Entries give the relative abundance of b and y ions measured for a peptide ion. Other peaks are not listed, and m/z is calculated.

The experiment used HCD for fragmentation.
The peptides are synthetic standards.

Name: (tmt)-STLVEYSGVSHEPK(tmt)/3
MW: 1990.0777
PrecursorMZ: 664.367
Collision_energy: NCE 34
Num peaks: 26
317.202 3 b1
370.219 10 y4^2+
376.276 10 y1
413.735 9 y5^2+
418.250 2 b2
463.269 1 y6^2+
473.328 100 y2
491.780 3 y7^2+
531.334 8 b3
535.296 3 y8^2+
602.371 16 y3
616.827 3 y9^2+
630.402 13 b4
681.349 8 y10^2+
695.364 8 b11^2+
739.430 8 y4
759.445 23 b5
759.885 20 b12^2+
826.462 11 y5
922.508 7 b6
982.552 2 y7
1009.540 5 b7
1066.562 14 b8
1069.584 2 y8
1165.630 9 b9
1252.662 10 b10

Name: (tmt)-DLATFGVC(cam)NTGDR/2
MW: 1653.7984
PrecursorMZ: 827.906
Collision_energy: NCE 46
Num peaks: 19
175.119 50 y1
290.146 2 y2
345.197 100 b1
347.167 6 y3
448.215 5 y4
458.281 33 b2
529.318 30 b3
562.258 4 y5
630.366 24 b4
722.289 3 y6
777.434 7 b5
821.357 1 y7
834.456 20 b6
878.378 3 y8
933.524 2 b7
1025.447 2 y9
1126.495 1 y10
1197.532 1 y11
1310.616 2 y12

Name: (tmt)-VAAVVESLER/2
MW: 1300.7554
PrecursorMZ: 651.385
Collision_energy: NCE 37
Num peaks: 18
175.119 100 y1
304.162 7 y2
329.239 61 b1
400.276 40 b2
417.246 5 y3
471.313 62 b3
504.278 65 y4
570.381 96 b4
633.320 11 y5
669.450 58 b5
732.389 19 y6
798.492 52 b6
831.457 19 y7
885.524 39 b7
902.494 34 y8
973.531 96 y9
998.608 6 b8
1127.651 22 b9

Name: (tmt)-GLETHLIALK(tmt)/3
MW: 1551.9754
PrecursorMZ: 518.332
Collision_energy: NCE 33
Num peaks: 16
376.276 22 y1
384.216 100 b5^2+
400.276 2 b2
440.758 41 b6^2+
462.316 1 y6^2+
489.360 26 y2
497.300 11 b7^2+
512.839 1 y7^2+
529.318 14 b3
532.819 10 b8^2+
560.397 59 y3
630.366 46 b4
673.481 55 y4
767.425 18 b5
786.565 15 y5
880.509 2 b6

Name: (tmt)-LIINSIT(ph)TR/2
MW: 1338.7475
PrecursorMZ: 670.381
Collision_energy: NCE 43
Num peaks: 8
175.119 60 y1
276.167 45 y2
343.254 100 b1
456.338 77 b2
569.422 36 b3
683.465 33 b4
770.497 22 b5
883.581 3 b6

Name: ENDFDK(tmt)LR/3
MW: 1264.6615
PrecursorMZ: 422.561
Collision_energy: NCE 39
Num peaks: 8
175.119 77 y1
244.093 1 b2
288.203 29 y2
323.234 80 y3^2+
380.748 100 y4^2+
454.282 45 y5^2+
511.795 28 y6^2+
568.817 7 y7^2+

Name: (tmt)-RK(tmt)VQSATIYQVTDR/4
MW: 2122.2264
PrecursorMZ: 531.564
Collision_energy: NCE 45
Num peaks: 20
175.119 79 y1
290.146 11 y2
324.224 3 b4^3+
353.234 12 b5^3+
372.268 2 b2^2+
376.913 12 b6^3+
386.271 3 b1
391.194 56 y3
410.596 15 b7^3+
421.802 5 b3^2+
485.832 10 b4^2+
490.262 63 y4
529.348 27 b5^2+
564.866 58 b6^2+
615.390 100 b7^2+
618.321 37 y5
671.932 21 b8^2+
753.464 7 b9^2+
781.384 30 y6
894.468 3 y7

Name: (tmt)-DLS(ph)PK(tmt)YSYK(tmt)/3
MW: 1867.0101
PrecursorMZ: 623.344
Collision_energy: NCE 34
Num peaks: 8
345.197 13 b1
376.276 6 y1
458.281 5 b2
539.339 3 y2
540.299 3 b5^2+
622.376 100 y6^2+
626.371 7 y3
789.434 5 y4

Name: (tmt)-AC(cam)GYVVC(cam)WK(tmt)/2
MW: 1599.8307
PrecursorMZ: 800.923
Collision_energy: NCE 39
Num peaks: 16
301.207 53 b1
376.276 66 y1
461.238 33 b2
518.259 37 b3
562.355 44 y2
681.323 100 b4
722.386 71 y3
780.391 84 b5
821.454 46 y4
879.460 41 b6
920.523 17 y5
1039.490 21 b7
1083.586 4 y6
1140.607 7 y7
1225.570 3 b8
1300.638 8 y8

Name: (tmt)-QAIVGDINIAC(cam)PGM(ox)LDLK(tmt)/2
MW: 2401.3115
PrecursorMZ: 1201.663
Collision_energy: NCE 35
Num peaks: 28
358.229 49 b1
376.276 40 y1
429.266 73 b2
489.360 100 y2
542.350 97 b3
604.387 20 y3
641.418 64 b4
698.440 15 b5
717.471 17 y4
813.467 96 b6
864.506 1 y5
921.528 2 y6
926.551 34 b7
1018.580 33 y7
1040.594 55 b8
1153.678 42 b9
1178.611 14 y8
1224.715 35 b10
1249.648 13 y9
1362.732 4 y10
1384.746 34 b11
1476.775 7 y11
1538.820 3 b13
1589.859 6 y12
1704.886 2 y13
1761.908 7 y14
1860.976 4 y15
1913.966 3 b16

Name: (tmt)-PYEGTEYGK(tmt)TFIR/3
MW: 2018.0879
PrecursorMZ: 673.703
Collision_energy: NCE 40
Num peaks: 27
175.119 100 y1
288.203 9 y2
327.223 3 b1
435.271 8 y3
475.803 7 y6^2+
490.286 26 b2
536.319 11 y4
557.335 18 y7^2+
619.329 27 b3
672.380 7 y9^2+
676.350 22 b4
700.890 18 y10^2+
742.395 19 b9^2+
765.412 12 y11^2+
777.398 17 b5
792.919 16 b10^2+
846.943 11 y12^2+
866.453 12 b11^2+
906.441 34 b6
922.995 22 b12^2+
950.598 14 y6
1069.504 9 b7
1113.662 13 y7
1343.752 5 y9
1400.774 21 y10
1529.816 10 y11
1692.879 9 y12

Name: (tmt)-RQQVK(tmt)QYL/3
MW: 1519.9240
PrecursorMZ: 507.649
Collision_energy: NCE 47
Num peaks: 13
132.102 32 y1
193.639 17 b1^2+
257.669 24 b2^2+
295.165 22 y2
321.698 36 b3^2+
371.232 15 b4^2+
514.330 100 b2
549.861 21 b5^2+
613.890 5 b6^2+
642.388 24 b3
741.457 54 b4
780.482 13 y4
879.550 6 y5

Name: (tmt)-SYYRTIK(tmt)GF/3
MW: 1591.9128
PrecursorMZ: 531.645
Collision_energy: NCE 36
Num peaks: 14
166.086 14 y1
223.108 18 y2
317.202 21 b1
400.219 30 b4^2+
450.742 5 b5^2+
480.266 80 b2
507.285 5 b6^2+
557.335 11 y7^2+
580.366 100 y3
638.866 25 y8^2+
643.329 46 b3
693.450 45 y4
794.497 58 y5
1013.562 12 b6